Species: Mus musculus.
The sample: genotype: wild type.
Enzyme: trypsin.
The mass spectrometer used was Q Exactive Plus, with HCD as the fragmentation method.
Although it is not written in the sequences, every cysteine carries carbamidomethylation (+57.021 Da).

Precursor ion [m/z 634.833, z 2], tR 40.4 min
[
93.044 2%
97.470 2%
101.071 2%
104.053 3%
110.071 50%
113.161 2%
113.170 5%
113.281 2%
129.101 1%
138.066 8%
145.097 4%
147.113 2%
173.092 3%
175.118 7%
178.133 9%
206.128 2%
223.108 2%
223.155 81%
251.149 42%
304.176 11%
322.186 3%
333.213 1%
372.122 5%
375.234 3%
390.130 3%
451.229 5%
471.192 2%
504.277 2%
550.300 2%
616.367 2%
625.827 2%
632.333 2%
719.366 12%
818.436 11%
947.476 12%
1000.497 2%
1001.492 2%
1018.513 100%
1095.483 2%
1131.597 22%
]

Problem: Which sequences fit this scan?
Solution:
- HIAEVSQEVTR (prob. 0.99)

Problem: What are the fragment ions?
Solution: [(175.12, "y1 +R"), (375.23, "y3 +VT"), (504.28, "y4 +E"), (632.33, "y5 +Q"), (719.37, "y6 +S"), (818.44, "y7 +V"), (947.48, "y8 +E"), (1018.51, "y9 +A"), (1131.60, "y10 +I"), (251.15, "b2 +HI"), (322.19, "b3 +A"), (451.23, "b4 +E"), (550.30, "b5 +V"), (1000.50, "y9-H2O"), (1001.49, "y9-NH3"), (304.18, "b3-H2O"), (223.16, "a2"), (625.83, "precursor-H2O^2"), (101.07, "immonium Q"), (110.07, "immonium H")]

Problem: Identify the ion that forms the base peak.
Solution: The signal at m/z 1018.513 corresponds to y9, namely the last 9 residues (AEVSQEVTR), charge 1+.